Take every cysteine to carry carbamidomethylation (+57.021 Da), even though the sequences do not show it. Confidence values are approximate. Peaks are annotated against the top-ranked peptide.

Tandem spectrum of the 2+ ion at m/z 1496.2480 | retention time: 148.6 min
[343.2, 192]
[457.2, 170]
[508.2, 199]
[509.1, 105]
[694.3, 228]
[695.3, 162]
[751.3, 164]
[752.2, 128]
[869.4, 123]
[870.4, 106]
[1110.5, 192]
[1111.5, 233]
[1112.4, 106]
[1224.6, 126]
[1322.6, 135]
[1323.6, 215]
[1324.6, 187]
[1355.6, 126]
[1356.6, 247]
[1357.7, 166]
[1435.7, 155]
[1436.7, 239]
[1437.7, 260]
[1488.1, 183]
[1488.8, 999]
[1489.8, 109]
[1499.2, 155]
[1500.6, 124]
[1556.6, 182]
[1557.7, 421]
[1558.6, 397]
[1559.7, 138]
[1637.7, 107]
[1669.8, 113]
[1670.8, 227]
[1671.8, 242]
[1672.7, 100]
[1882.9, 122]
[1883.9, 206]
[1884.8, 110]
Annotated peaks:
m/z 694.3: b5
m/z 508.2: b4
m/z 1110.5: b9
m/z 343.2: y3
m/z 1488.1: prec-17^2
m/z 1556.6: y15
m/z 457.2: y4
m/z 751.3: b6
m/z 1435.7: b12
m/z 1322.6: b11
m/z 1355.6: y12
m/z 869.4: y8
m/z 1669.8: y16
Likeliest peptide: HIQEWGPFDLVIGGSPCNDLSIVNPAR - very likely
Modified residues: only the fixed ones; Chemical formula: C133H203N37O40S; Monoisotopic mass: 2990.4709 Da; Bond coverage: 10 of 26; Protein: DNA (cytosine-5)-methyltransferase 3A (Dnmt3a, O88508); Position in protein: 690-716

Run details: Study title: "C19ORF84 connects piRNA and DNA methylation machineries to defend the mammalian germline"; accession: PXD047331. Sample origin: Mus musculus. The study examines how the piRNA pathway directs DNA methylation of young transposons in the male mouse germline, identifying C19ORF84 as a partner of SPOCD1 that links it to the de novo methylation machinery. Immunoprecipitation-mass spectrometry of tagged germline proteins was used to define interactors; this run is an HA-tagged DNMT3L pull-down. Protein digestion was performed with trypsin. Data were collected with HCD fragmentation on Orbitrap Fusion Lumos. Fragment masses are of low resolution, good to about 0.5 m/z.